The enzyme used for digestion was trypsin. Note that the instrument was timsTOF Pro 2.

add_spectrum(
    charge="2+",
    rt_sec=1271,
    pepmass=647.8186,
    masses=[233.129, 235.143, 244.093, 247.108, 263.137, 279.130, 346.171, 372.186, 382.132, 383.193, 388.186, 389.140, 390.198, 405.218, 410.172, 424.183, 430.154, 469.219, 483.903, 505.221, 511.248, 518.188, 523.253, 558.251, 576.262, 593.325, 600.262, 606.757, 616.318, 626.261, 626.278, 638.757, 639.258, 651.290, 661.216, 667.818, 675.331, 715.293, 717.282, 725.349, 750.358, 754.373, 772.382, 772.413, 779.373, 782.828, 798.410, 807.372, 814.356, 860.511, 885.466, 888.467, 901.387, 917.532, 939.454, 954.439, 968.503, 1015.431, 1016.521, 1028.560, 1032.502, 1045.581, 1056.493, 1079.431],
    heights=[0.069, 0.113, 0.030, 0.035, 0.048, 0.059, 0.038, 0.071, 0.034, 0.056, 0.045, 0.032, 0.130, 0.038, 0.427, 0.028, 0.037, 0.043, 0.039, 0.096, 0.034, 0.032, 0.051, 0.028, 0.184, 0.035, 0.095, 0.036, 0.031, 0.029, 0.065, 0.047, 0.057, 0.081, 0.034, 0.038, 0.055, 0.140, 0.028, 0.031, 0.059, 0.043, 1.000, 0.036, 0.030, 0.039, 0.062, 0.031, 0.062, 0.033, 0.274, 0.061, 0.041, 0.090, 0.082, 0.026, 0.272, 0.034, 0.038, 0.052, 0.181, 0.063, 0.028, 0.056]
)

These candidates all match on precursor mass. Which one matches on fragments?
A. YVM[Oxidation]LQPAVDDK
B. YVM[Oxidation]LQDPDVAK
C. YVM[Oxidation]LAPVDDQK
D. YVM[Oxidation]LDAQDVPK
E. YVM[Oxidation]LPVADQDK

Candidate E: YVM[Oxidation]LPVADQDK.

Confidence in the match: near certain
Assignments:
390.198	y3
505.221	y4
576.262	y5
675.331	y6
772.382	y7
885.466	y8
1032.502	y9
263.137	b2
410.172	b3
523.253	b4
372.186	y3-H2O
558.251	y5-H2O
754.373	y7-H2O
968.503	y9-CH4SO
772.413	b7-H2O
235.143	a2
244.093	internal-DQ
247.108	internal-VM[Oxidation]
383.193	internal-PVAD
430.154	internal-ADQD
511.248	internal-PVADQ
626.278	internal-PVADQD